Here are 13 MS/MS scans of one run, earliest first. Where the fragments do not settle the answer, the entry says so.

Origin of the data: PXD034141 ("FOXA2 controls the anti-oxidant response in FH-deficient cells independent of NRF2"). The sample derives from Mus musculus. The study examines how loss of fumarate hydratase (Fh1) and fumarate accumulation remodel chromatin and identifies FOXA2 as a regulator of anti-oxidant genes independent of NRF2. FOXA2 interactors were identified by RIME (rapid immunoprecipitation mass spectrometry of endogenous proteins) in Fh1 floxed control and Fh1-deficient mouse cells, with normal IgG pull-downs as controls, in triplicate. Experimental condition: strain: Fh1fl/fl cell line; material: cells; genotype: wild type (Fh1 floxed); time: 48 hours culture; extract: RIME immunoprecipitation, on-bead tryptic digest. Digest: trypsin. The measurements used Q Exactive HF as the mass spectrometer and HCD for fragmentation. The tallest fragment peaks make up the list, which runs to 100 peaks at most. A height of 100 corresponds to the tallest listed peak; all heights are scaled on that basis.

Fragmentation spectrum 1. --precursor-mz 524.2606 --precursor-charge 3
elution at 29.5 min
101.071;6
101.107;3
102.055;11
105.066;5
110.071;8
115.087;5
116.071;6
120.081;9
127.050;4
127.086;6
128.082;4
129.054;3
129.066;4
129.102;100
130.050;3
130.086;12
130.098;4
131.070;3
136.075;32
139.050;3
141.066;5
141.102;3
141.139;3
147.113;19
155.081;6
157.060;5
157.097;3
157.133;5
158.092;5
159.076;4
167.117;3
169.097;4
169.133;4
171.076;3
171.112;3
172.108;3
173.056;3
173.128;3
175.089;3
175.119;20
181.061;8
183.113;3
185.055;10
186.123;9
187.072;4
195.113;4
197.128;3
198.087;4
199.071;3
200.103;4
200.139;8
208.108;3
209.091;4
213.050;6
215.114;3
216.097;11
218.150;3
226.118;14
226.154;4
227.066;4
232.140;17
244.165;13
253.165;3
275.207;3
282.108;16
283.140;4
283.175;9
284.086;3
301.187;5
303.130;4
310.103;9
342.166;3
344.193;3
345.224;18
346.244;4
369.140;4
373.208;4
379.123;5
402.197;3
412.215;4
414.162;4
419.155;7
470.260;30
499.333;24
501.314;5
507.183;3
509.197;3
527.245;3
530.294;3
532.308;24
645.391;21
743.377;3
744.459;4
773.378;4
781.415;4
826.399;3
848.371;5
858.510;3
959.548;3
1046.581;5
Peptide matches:
1) D(-h2o)DPSQSTNVLGEAKK (0.45)
2) DD(-h2o)PSQSTNVLGEAKK (0.45)
3) another sequence or form (0.10)
Localization is not certain.
Fragment matches (first sequence): 129.102 y(1)-H2O, 532.308 y(5), 645.391 y(6), 147.113 y(1), 282.108 a(3), 130.086 y(1)-NH3, 102.055 immonium E, 185.055 a(2), 310.103 b(3), 101.071 immonium Q, 213.050 b(2), 1046.581 y(10), 379.123 b(4)-H2O, 744.459 y(7), 346.244 y(3), 858.510 y(8), 101.107 immonium K, 507.183 b(5)-H2O, 275.207 y(2), 959.548 y(9)

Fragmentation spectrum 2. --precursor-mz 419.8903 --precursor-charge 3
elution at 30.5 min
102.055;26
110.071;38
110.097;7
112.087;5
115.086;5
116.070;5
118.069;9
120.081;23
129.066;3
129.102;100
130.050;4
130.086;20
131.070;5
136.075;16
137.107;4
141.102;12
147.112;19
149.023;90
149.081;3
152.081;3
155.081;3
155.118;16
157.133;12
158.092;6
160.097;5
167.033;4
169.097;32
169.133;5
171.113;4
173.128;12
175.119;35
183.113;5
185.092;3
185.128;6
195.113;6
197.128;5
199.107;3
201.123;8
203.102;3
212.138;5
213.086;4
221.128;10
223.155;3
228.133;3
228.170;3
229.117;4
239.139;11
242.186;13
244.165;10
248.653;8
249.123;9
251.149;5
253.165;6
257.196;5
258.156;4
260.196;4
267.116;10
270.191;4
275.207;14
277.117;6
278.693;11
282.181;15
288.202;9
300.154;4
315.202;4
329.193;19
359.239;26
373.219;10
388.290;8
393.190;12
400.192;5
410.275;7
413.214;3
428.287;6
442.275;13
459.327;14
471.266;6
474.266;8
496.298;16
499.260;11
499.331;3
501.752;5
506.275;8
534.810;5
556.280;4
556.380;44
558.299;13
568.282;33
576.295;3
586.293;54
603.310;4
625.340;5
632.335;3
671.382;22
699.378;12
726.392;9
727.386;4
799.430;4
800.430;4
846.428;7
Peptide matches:
1) (+26)-TKFETEHALR (0.35)
2) another sequence or form (0.65)
Fragment matches: 110.071 immonium H, 175.119 y(1), 359.239 y(3), 102.055 immonium E, 120.081 immonium F, 496.298 y(4), 239.139 b(2)-NH3, 726.392 y(6), 288.202 y(2), 248.653 y(4)^2, 158.092 y(1)-NH3, 625.340 y(5), 112.087 immonium R-NH3, 501.752 y(8)^2, 270.191 y(2)-H2O, 228.170 a(2)

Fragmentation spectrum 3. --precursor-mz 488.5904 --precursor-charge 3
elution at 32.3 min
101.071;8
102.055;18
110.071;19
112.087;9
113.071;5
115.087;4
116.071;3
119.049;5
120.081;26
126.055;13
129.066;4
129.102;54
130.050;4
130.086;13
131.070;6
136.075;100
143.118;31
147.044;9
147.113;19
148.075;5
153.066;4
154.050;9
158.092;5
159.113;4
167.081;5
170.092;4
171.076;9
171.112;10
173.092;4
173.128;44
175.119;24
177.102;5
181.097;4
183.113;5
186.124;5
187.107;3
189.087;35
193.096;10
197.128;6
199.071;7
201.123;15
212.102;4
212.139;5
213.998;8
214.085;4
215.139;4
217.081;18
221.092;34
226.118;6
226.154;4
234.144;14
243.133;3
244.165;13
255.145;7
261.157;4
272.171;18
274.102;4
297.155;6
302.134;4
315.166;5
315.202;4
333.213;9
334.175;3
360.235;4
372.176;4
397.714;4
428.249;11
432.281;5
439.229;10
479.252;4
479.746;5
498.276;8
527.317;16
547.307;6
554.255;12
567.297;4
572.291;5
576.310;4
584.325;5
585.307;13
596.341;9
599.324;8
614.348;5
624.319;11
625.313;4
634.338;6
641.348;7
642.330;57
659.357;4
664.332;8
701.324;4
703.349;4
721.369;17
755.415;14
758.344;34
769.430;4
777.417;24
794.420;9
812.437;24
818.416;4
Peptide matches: no peptide assigned

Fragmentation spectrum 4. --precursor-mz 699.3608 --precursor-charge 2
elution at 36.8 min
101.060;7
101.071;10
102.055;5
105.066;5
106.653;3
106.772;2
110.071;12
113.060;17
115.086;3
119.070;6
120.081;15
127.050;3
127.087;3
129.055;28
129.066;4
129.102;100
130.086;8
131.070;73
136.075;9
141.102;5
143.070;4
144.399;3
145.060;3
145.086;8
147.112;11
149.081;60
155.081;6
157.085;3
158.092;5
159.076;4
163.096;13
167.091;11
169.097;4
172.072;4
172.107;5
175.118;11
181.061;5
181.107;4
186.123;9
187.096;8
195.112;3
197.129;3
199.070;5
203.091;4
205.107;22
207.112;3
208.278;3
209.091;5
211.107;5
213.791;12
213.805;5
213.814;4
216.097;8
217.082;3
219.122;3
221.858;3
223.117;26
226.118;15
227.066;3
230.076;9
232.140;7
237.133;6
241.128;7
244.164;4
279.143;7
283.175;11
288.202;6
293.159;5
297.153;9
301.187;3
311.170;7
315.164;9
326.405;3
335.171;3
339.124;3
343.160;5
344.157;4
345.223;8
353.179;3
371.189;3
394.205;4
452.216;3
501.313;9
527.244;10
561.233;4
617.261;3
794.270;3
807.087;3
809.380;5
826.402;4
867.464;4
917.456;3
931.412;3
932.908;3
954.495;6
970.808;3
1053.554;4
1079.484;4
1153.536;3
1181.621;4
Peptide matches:
1) SQQVSHLAEELR at M+1 (0.50)
2) another sequence or form (0.50)
Fragment matches: 110.071 immonium H, 175.118 y(1), 101.071 immonium Q, 216.097 b(2), 954.495 y(8), 288.202 y(2), 158.092 y(1)-NH3, 102.055 immonium E, 199.070 b(2)-NH3, 1053.554 y(9), 344.157 b(3), 1181.621 y(10), 867.464 y(7)

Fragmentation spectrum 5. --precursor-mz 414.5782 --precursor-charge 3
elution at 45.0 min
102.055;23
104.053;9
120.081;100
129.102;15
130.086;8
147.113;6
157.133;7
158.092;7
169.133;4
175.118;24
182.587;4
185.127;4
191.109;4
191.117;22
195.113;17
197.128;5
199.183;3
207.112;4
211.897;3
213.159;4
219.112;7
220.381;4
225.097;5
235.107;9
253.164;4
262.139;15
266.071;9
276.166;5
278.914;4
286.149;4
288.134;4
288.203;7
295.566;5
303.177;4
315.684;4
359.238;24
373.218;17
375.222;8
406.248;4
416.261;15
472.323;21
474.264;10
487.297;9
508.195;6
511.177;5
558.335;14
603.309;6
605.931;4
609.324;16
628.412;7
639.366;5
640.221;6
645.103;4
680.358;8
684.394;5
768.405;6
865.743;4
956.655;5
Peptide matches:
1) KLAELEAALQR (0.90)
PTMs: none; Precursor mass error: -0.9 ppm
Fragment matches: 175.118 y(1), 102.055 immonium E, 416.261 y(3), 558.335 y(5), 487.297 y(4), 158.092 y(1)-NH3, 684.394 b(6), 303.177 y(2), 286.149 y(2)-NH3

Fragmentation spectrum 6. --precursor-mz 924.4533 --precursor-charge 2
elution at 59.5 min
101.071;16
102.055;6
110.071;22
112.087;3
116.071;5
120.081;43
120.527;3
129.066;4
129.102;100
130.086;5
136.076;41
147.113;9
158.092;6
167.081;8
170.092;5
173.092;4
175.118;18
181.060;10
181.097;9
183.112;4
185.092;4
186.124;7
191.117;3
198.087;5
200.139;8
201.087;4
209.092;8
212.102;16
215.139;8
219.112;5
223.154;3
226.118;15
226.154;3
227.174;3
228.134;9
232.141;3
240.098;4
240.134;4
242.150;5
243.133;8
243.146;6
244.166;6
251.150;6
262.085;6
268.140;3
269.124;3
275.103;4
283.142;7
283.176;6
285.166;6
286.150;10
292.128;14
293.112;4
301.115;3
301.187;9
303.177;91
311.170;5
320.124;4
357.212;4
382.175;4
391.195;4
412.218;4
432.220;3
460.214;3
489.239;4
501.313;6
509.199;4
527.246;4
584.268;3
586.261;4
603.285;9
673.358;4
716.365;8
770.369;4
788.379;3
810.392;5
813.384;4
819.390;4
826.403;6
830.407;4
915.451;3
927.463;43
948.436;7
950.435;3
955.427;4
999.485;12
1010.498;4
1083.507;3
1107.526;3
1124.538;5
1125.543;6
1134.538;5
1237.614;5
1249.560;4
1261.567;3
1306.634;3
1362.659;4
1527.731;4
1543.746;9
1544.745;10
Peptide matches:
1) KRQAEQSSAAGQDGEAGR at M+2 (0.55)
2) another sequence or form (0.45)
Fragment matches: 303.177 y(3), 175.118 y(1), 101.071 immonium Q, 286.150 y(3)-NH3, 102.055 immonium E, 285.166 y(3)-H2O, 158.092 y(1)-NH3, 489.239 y(5), 586.261 y(6)-H2O, 915.451 b(8), 232.141 y(2), 432.220 y(4), 112.087 immonium R-NH3

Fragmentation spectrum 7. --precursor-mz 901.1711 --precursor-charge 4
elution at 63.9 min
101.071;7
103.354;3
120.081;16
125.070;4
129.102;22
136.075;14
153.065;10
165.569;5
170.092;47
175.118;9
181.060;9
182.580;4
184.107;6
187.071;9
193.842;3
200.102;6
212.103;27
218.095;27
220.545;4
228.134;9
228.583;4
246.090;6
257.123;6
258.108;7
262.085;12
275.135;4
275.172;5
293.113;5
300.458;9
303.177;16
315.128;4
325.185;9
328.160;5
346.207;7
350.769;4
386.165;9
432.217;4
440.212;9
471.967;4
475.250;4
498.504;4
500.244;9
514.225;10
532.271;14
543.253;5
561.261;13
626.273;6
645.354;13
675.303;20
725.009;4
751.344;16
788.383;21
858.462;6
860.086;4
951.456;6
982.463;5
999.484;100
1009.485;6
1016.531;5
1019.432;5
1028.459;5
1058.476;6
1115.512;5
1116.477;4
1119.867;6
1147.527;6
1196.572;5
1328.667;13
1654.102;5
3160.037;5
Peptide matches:
1) ADAQQN(deam)KFN(deam)KDQQSAFYEILNM(ox)PNLNEEQR (0.65)
2) another sequence or form (0.35)
Fragment matches: 999.484 y(8), 212.103 int. PN, 788.383 y(6), 675.303 y(5), 303.177 y(2), 120.081 immonium F, 136.075 immonium Y, 561.261 y(4), 262.085 int. NM(ox), 514.225 b(5), 325.185 int. PNL, 187.071 b(2), 228.134 int. LN, 175.118 y(1), 500.244 y(8)^2, 386.165 b(4), 258.108 b(3), 101.071 immonium Q, 1147.527 b(10), 200.102 int. AQ, 257.123 int. QQ, 1058.476 b(18)^2, 184.107 int. PN-CO, 982.463 y(8)-NH3, 1019.432 b(9), 328.160 int. AQQ, 293.113 int. YE, 1115.512 y(27)^3, 543.253 y(4)-H2O, 432.217 y(3), 315.128 int. DAQ

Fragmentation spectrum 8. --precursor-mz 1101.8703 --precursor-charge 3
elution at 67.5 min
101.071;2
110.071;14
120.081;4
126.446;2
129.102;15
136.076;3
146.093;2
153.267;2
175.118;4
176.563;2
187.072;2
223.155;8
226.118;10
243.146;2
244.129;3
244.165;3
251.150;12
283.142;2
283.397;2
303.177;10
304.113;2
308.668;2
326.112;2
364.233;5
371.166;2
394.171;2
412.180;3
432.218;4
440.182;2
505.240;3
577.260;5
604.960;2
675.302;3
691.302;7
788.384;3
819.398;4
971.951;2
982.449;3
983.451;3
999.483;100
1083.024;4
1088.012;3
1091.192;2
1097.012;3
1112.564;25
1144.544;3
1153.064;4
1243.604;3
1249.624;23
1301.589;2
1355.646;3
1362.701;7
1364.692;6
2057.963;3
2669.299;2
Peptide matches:
1) ADN(deam)KFNKEQQNAFYEILHLPNLNEEQR (0.85)
2) ADNKFN(deam)KEQQNAFYEILHLPNLNEEQR (0.10)
Localization is not certain.
PTMs: deamidation on N3; Precursor mass error: -2.0 ppm
Fragment matches (first sequence): 999.483 y(8), 1112.564 y(9), 1249.624 y(10), 110.071 immonium H, 251.150 int. LH, 303.177 y(2), 223.155 int. LH-CO, 1362.701 y(11), 691.302 b(6), 577.260 b(5), 364.233 int. ILH, 432.218 y(3), 175.118 y(1), 120.081 immonium F, 1153.064 b(19)^2, 819.398 b(7), 675.302 y(5), 136.076 immonium Y, 983.451 y(8)-NH3 13C, 982.449 y(8)-NH3, 412.180 b(4)-H2O, 1144.544 b(19)-NH3^2, 1088.012 b(18)-NH3^2, 244.129 int. N(deam)K, 505.240 int. N(deam)KFN, 788.384 y(6), 243.146 int. NK, 187.072 b(2), 371.166 int. QQN, 440.182 int. FYE, 101.071 immonium Q

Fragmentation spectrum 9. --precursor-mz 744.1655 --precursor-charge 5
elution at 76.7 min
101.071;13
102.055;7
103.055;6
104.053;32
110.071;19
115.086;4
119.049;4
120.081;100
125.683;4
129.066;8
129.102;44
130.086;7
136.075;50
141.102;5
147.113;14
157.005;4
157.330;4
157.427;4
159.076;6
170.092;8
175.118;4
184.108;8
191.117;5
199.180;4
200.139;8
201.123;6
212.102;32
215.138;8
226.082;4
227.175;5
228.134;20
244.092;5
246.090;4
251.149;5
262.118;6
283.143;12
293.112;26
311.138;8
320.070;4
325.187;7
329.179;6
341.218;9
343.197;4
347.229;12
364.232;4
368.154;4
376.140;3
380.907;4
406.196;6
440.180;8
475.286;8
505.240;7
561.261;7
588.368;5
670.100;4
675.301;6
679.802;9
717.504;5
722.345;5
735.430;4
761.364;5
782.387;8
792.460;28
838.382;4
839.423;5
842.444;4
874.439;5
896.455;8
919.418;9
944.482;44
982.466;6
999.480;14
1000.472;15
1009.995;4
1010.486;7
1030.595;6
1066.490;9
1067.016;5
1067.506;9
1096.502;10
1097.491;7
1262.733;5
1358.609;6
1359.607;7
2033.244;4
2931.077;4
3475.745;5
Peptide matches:
1) FNKDQQSAFYEILNMPNLNEEQRN(deam)GFIQSLK (0.90)
2) FNKDQQSAFYEILNMPNLN(deam)EEQRNGFIQSLK (0.05)
Localization is not certain.
PTMs: deamidation on N24; Precursor mass error: -0.8 ppm
Fragment matches (first sequence): 120.081 immonium F, 136.075 immonium Y, 129.102 y(1)-H2O, 944.482 y(16)^2, 212.102 int. PN, 104.053 immonium M, 792.460 y(7), 293.112 int. YE, 228.134 int. LN, 147.113 y(1), 101.071 immonium Q, 283.143 int. FY-CO, 347.229 y(3), 679.802 b(11)^2, 1066.490 b(9), 341.218 int. ILN, 919.418 b(8), 311.138 int. FY, 184.108 int. PN-CO, 440.180 int. FYE, 475.286 y(4), 200.139 int. LN-CO, 782.387 y(13)^2, 102.055 immonium E, 130.086 y(1)-NH3, 325.187 int. PNL, 1359.607 b(11) 13C, 505.240 b(4), 262.118 b(2), 406.196 int. YEI, 201.123 int. SL, 329.179 int. IQS, 1358.609 b(11), 159.076 int. SA, 1067.016 y(18)^2, 761.364 b(6), 588.368 y(5), 227.175 int. IL, 244.092 int. DQ, 199.180 int. IL-CO, 1009.995 y(17)^2, 735.430 y(6), 246.090 int. NM

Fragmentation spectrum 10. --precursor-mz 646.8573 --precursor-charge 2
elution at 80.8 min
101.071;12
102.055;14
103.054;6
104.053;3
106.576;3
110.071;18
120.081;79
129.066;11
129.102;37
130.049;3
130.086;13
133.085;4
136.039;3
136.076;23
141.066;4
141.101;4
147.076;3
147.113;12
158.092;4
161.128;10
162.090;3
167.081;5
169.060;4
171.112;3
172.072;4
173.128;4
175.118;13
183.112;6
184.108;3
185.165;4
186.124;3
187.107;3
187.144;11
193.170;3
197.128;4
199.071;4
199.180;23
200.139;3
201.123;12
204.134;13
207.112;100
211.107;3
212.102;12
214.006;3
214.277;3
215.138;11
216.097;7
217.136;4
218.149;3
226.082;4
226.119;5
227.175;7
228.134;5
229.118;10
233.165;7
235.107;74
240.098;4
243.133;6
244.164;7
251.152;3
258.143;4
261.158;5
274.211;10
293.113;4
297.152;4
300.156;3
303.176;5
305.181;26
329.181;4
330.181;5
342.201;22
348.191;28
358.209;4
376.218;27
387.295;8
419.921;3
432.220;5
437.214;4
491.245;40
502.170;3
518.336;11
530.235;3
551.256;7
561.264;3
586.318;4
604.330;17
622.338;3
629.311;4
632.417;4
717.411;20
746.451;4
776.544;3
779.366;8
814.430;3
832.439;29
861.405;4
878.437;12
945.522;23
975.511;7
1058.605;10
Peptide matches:
1) SFLLDLLN(deam)ATGK (0.99)
PTMs: deamidation on N8; Precursor mass error: -1.8 ppm
Fragment matches: 207.112 a(2), 120.081 immonium F, 235.107 b(2), 491.245 y(5), 129.102 y(1)-H2O, 832.439 y(8), 348.191 b(3), 376.218 y(4), 305.181 y(3), 945.522 y(9), 199.180 int. LL-CO, 342.201 int. LLD, 717.411 y(7), 604.330 y(6), 204.134 y(2), 130.086 y(1)-NH3, 201.123 int. LD-CO, 147.113 y(1), 229.118 int. LD, 1058.605 y(10), 233.165 int. FL-CO, 227.175 int. LL, 330.181 b(3)-H2O, 261.158 int. FL, 358.209 y(4)-H2O, 586.318 y(6)-H2O, 814.430 y(8)-H2O, 300.156 int. LN(deam)A, 186.124 y(2)-H2O, 187.107 y(2)-NH3

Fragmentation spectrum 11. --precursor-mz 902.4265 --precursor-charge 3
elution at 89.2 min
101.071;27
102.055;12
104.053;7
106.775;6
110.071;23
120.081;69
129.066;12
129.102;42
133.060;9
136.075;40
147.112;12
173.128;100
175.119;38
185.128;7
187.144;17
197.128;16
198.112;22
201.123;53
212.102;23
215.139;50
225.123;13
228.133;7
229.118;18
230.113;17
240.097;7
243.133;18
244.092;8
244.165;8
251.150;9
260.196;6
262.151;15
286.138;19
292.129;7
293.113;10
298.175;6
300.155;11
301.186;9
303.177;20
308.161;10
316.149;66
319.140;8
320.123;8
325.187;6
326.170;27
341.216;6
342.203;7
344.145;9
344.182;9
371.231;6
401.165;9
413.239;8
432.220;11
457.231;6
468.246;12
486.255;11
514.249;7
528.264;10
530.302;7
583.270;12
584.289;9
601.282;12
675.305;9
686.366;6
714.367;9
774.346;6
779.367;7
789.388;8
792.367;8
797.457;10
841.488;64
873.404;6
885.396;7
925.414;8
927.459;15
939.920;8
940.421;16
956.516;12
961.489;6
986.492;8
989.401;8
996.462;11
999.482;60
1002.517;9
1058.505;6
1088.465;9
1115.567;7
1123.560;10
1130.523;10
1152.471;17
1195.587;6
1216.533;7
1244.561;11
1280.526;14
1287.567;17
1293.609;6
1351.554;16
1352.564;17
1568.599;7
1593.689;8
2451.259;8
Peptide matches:
1) SLDLDGIIADVK(glut)AQYEEM(ox)ANHSR (0.90)
PTMs: glutarylation on K12 and oxidation on M18; Precursor mass error: -2.7 ppm
Fragment matches: 173.128 a(2), 316.149 b(3), 201.123 b(2), 136.075 immonium Y, 175.119 y(1), 101.071 immonium Q, 110.071 immonium H, 286.138 int. LDG, 1287.567 y(11)-CH4SO, 1152.471 y(9), 1352.564 y(11) 13C, 1351.554 y(11), 940.421 y(15)^2 13C, 262.151 y(2), 1280.526 y(10), 102.055 immonium E, 601.282 b(6), 583.270 b(6)-H2O, 300.155 int. IAD, 1244.561 y(21)-NH3^2, 996.462 y(16)^2, 528.264 int. ADVK(glut), 1130.523 y(19)-NH3^2, 401.165 int. DLDG, 584.289 y(5), 714.367 b(7), 344.145 int. DLD, 989.401 y(8), 925.414 y(8)-CH4SO, 1593.689 y(12), 939.920 y(15)^2, 413.239 int. VK(glut)A, 104.053 immonium M, 1216.533 y(10)-CH4SO, 342.203 int. LDL, 457.231 int. DVK(glut), 686.366 a(7)

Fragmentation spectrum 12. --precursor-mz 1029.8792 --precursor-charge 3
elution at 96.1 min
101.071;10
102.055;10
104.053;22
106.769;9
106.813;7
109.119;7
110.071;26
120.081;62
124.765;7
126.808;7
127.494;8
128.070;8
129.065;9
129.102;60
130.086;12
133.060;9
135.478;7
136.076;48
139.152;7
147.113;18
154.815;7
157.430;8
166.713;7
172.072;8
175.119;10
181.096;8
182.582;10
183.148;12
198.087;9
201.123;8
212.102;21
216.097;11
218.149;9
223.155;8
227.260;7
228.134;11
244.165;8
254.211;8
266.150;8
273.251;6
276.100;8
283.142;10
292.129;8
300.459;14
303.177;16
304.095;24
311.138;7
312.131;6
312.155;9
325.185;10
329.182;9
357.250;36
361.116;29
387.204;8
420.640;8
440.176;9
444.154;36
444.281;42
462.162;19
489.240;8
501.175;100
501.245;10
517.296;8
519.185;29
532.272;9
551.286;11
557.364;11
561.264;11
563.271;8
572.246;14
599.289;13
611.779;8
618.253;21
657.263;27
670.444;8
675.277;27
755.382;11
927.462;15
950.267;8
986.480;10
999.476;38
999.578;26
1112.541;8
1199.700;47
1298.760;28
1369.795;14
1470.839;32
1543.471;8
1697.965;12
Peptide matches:
1) (fo)-GSMGTGVGLGGFGGAGVGGITAVTVNQSLLSPLK (0.90)
PTMs: formylation on the N-terminus; Precursor mass error: +2.8 ppm
Fragment matches: 501.175 b(6)-H2O, 120.081 immonium F, 129.102 y(1)-H2O, 1199.700 y(11), 444.281 y(4), 357.250 y(3), 444.154 b(5)-H2O, 1470.839 y(14), 519.185 b(6), 361.116 b(4), 1298.760 y(12), 657.263 b(8)-H2O, 675.277 b(8), 999.578 y(9), 304.095 b(3), 104.053 immonium M, 618.253 b(7), 462.162 b(5), 147.113 y(1), 1369.795 y(13), 130.086 y(1)-NH3, 1697.965 y(17), 557.364 y(5), 228.134 int. GLG, 216.097 int. QS, 101.071 immonium Q, 129.065 int. GA, 329.182 int. QSL, 198.087 int. QS-H2O, 276.100 a(3), 670.444 y(6), 201.123 int. VT

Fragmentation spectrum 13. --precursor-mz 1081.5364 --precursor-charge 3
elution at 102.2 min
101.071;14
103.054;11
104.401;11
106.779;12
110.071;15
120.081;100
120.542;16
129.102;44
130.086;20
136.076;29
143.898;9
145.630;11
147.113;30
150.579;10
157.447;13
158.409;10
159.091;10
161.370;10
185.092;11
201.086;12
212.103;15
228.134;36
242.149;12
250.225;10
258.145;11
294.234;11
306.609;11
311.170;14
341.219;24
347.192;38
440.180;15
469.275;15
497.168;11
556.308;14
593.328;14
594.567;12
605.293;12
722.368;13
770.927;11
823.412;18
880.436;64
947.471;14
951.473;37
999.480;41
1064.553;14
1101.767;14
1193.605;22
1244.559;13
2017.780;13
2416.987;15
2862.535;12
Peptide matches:
1) LNLQSVTEQ(deam)SSLEDFLATAELAGTEFVAEK at M+1 (0.90)
PTMs: deamidation on Q9
Fragment matches: 120.081 immonium F, 880.436 y(8), 129.102 y(1)-H2O, 347.192 y(3), 951.473 y(9), 228.134 b(2), 147.113 y(1), 341.219 b(3), 1193.605 y(11), 130.086 y(1)-NH3, 823.412 y(7), 469.275 b(4), 1064.553 y(10), 556.308 b(5), 101.071 immonium Q, 593.328 y(5), 722.368 y(6), 242.149 int. LQ, 201.086 int. AE, 258.145 y(2)-H2O